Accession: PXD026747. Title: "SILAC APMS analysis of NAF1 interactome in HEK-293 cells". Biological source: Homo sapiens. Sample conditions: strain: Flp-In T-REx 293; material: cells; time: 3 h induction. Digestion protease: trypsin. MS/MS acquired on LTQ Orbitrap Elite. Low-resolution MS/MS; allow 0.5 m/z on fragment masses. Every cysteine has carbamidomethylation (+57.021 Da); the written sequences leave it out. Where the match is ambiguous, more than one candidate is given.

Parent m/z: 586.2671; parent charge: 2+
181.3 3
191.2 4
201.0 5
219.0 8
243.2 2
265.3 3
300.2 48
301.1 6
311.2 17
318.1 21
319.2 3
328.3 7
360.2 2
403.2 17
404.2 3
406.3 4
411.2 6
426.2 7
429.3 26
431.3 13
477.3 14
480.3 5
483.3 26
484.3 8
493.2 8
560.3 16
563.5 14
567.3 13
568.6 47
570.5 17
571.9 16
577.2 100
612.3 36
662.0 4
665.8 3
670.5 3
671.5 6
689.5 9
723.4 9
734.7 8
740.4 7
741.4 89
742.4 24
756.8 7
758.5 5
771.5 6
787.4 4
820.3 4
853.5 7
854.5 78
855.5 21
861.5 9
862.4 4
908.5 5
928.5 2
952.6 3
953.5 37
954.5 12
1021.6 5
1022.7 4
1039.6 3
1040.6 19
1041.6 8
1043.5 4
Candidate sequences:
1. MSVIEEGDCK[Label:2H(4)]: 0.99
Modifications: a SILAC label on K10 | Share of listed intensity explained: 71% | Bonds covered: 8 of 9 | Protein: Glycogen phosphorylase, brain form (PYGB, P11216) | Protein positions: 429-438 | Precursor neutral mass: 1170.520 Da | Residues the ladder does not order: C9-K10
Matched peaks:
181.3 3 ?
191.2 4 a_2
201.0 5 ?
219.0 8 b_2
243.2 2 ?
265.3 3 ?
300.2 48 b_3-H2O
301.1 6 ?
311.2 17 y_2
318.1 21 b_3
319.2 3 ?
328.3 7 ?
360.2 2 ?
403.2 17 a_4
404.2 3 ?
406.3 4 ?
411.2 6 ?
426.2 7 y_3
429.3 26 ?
431.3 13 b_4
477.3 14 y_8++
480.3 5 ?
483.3 26 y_4
484.3 8 y_4 iso1
493.2 8 ?
560.3 16 b_5
563.5 14 ?
567.3 13 ?
568.6 47 ?
570.5 17 ?
571.9 16 ?
577.2 100 precursor-H2O++
612.3 36 y_5
662.0 4 ?
665.8 3 ?
670.5 3 ?
671.5 6 b_6-H2O
689.5 9 b_6
723.4 9 y_6-H2O
734.7 8 ?
740.4 7 ?
741.4 89 y_6
742.4 24 y_6 iso1
756.8 7 ?
758.5 5 ?
771.5 6 ?
787.4 4 ?
820.3 4 ?
853.5 7 ?
854.5 78 y_7
855.5 21 y_7 iso1
861.5 9 b_8
862.4 4 b_8 iso1
908.5 5 ?
928.5 2 ?
952.6 3 ?
953.5 37 y_8
954.5 12 y_8 iso1
1021.6 5 ?
1022.7 4 ?
1039.6 3 ?
1040.6 19 y_9
1041.6 8 y_9 iso1
1043.5 4 ?